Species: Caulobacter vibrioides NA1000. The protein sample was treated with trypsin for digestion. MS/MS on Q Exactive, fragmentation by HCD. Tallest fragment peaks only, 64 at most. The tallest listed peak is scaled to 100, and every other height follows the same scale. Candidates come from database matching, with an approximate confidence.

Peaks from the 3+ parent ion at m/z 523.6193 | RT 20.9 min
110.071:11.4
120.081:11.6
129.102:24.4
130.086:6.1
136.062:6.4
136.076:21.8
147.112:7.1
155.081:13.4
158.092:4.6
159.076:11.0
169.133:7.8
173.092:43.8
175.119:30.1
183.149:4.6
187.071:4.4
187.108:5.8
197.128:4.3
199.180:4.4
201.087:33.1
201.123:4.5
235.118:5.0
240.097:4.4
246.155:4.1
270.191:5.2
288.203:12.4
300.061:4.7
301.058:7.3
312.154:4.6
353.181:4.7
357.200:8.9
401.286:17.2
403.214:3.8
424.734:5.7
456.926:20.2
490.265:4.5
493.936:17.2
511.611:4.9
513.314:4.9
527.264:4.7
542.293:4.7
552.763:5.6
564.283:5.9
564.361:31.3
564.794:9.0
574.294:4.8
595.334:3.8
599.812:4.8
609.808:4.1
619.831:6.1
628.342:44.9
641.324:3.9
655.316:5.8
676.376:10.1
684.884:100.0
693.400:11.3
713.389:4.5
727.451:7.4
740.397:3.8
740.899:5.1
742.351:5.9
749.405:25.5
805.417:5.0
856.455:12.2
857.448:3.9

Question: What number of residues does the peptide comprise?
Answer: Residues: 12.

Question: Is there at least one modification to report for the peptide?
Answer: Negative.

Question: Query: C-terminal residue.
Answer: Arginine, R.

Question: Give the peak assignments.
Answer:
| m/z | ion |
|---|---|
| 175.119 | y1+ +R |
| 288.203 | y2+ +L |
| 401.286 | y3+ +L |
| 856.455 | y6+ +YEY |
| 628.342 | y9++ +KRD |
| 684.884 | y10++ +I |
| 456.926 | y10+++ |
| 749.405 | y11++ +E |
| 201.087 | b2+ +AE |
| 713.389 | b6+ |
| 357.200 | b6++ |
| 641.324 | b10++ |
| 158.092 | y1-NH3+ |
| 270.191 | y2-H2O+ |
| 619.831 | y9-NH3++ |
| 740.397 | y11-H2O++ |
| 740.899 | y11-NH3++ |
| 173.092 | a2+ |
| 513.314 | IKRD internal |
| 136.076 | immonium Y |

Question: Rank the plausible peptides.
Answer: {"AEIKRDYEYLLR": "confident, 99%"}